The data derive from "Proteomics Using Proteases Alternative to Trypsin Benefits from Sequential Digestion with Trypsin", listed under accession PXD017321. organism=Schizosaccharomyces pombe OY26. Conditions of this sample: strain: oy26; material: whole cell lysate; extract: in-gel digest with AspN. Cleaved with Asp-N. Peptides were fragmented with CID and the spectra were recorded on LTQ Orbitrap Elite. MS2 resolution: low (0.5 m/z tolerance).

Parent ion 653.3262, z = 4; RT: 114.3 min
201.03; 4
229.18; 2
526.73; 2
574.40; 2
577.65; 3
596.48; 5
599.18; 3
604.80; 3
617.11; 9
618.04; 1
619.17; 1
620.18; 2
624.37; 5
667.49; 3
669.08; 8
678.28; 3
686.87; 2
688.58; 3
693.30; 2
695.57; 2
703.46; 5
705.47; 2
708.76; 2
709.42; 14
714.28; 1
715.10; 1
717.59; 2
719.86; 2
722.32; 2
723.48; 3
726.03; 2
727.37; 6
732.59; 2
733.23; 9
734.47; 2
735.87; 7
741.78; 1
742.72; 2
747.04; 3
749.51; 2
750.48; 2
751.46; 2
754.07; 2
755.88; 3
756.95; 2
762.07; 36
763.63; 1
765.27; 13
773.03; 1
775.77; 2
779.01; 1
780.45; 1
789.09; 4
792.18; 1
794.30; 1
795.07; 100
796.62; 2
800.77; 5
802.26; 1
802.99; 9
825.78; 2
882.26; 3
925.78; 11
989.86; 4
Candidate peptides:
1. DIVSAFQSYGEFITGKIDEPTRH (99%)
Mods: none; Formula: C117H176N30O38; Theoretical neutral mass: 2609.2762 Da; Precursor error: -0.2 ppm; Intensity explained: 50%; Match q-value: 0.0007; Source protein: Dihydroxy-acid dehydratase, mitochondrial (SPAC17G8.06c, Q10318); Organism: Schizosaccharomyces pombe; Precursor neutral mass: 2609.276 Da; Order not shown by the fragments: D1-I2, S4-A5, F6-Q7, Y9-E11, F12-H23
Fragment ions: {"201.03": "a2", "229.18": "b2", "599.18": "b11²⁺", "709.42": "y18³⁺", "762.07": "y20³⁺", "795.07": "y21³⁺", "882.26": "y15²⁺", "925.78": "y16²⁺"}